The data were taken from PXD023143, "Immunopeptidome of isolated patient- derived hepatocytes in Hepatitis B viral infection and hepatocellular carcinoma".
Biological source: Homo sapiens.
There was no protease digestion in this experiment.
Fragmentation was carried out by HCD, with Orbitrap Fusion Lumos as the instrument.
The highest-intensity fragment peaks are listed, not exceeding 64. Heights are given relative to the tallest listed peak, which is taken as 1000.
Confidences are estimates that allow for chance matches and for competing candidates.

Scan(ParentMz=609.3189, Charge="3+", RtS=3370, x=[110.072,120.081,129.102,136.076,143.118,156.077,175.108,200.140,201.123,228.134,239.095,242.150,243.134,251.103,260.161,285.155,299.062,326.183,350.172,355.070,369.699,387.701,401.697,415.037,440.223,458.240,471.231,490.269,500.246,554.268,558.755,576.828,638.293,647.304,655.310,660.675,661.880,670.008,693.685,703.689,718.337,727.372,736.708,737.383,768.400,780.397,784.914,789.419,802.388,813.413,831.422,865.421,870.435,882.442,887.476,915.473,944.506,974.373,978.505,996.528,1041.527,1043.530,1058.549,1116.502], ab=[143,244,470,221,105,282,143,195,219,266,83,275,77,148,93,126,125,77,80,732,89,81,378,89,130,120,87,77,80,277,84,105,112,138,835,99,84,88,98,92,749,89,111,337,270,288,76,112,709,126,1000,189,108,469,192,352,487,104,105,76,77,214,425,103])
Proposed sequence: KSSQSEALLNITNNGIH (0.99)
Mods: none
Elemental formula: C76H128N24O28
Matched intensity: 47%
From protein: Short/branched chain specific acyl-CoA dehydrogenase, mitochondrial (ACADSB, P45954)
Residues: 34-50
Stretches of unproven order: K1-E6, G15-I16
Interpreted peaks: 110.072 -> H immonium, 156.077 -> y1, 200.140 -> int(LN-CO), 228.134 -> int(LN), 285.155 -> b3-H2O, 326.183 -> y3, 440.223 -> y4, 500.246 -> b5-H2O, 554.268 -> y5, 638.293 -> y6-NH3, 647.304 -> b6, 655.310 -> y6, 718.337 -> b7, 768.400 -> y7, 813.413 -> b8-H2O, 831.422 -> b8, 865.421 -> y8-NH3, 882.442 -> y8, 944.506 -> b9, 978.505 -> y9-NH3, 1041.527 -> b10-NH3, 1058.549 -> b10